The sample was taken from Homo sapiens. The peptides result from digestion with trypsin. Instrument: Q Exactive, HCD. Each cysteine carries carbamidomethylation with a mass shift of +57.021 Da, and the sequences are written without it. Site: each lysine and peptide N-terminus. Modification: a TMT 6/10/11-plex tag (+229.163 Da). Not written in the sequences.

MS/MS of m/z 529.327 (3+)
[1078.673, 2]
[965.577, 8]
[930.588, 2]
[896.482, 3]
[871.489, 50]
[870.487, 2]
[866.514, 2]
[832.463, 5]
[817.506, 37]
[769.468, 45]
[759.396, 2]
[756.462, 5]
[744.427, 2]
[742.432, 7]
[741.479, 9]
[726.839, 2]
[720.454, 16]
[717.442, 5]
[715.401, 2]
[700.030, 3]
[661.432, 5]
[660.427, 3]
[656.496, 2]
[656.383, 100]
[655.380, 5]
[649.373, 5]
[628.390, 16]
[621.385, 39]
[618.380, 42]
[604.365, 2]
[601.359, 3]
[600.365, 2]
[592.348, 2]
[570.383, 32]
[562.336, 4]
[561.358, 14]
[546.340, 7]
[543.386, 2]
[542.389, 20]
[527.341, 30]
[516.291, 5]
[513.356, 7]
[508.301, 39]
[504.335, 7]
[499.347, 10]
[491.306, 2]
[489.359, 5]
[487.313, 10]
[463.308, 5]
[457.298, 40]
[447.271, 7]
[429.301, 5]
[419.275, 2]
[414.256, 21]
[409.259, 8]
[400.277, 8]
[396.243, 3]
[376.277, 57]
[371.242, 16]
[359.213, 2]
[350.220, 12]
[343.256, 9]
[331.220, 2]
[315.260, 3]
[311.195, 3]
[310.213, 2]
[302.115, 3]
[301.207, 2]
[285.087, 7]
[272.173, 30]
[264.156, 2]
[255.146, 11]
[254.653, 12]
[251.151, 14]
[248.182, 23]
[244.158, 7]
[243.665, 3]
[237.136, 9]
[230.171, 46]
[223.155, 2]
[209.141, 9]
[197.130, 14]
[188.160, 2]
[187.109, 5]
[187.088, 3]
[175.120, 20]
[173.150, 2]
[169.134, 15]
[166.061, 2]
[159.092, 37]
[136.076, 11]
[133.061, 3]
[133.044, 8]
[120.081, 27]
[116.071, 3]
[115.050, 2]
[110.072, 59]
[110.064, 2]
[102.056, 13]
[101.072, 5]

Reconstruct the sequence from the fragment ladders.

The precursor ion (m/z 529.327, charge 3+) has a neutral mass of 1584.959 Da.

We read the y series from the C-terminus, starting from water plus a proton (19.018):
y1 175.120: +156.102 = R
y2 272.173: +97.053 = P
y3 371.242: +99.069 = V
y4 508.301: +137.059 = H
y5 621.385: +113.084 = L/I
y6 720.454: +99.069 = V
y7 817.506: +97.052 = P
y8 930.588: +113.082 = L/I
Last y ion to MH+: 655.38 = a stretch of undetermined residues

The b ions, taken from the N-terminus, build up from a proton (1.007):
b2 414.256: +413.249 = a gap that may be P + S, after taking off the terminal +229.16 (this step gives no order)
b3 527.341: +113.085 = L/I
b4 656.383: +129.042 = E
b5 769.468: +113.085 = L/I
b6 866.514: +97.046 = P
b8 1078.673: +212.159 = a gap that may be L/I + V (this step gives no order)

That gives [gap 413.249]LELPVLHVPR; these steps do not settle the rest. Any L could be I.

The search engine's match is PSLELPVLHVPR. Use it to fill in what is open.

- [TMT6plex]-PS: calculated 413.248, observed 413.249
Peptide mass: 1584.955 Da (calculated).

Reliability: 99%
Ion assignments:
- b4, 656.383
- imm. H, 110.072
- cleaved tag, 230.171
- b5, 769.468
- y4, 508.301
- y5, 621.385
- y7, 817.506
- y2, 272.173
- b3, 527.341
- b2, 414.256
- y1, 175.120
- a4, 628.390
- y6, 720.454
- y3, 371.242
- internal PV-CO, 169.134
- internal LH, 251.151
- internal PV, 197.130
- imm. E, 102.056
- internal VLH, 350.220
- y4^2+, 254.653
- y2-NH3, 255.146
- a3, 499.347
- internal HV-CO, 209.141
- internal HV, 237.136
- y7^2+, 409.259
- internal PVLH, 447.271
- internal PVLHV, 546.340
- y5^2+, 311.195
- b2-H2O, 396.243
- b6, 866.514
- internal LH-CO, 223.155
- b8, 1078.673
- internal LPV, 310.213
- y8, 930.588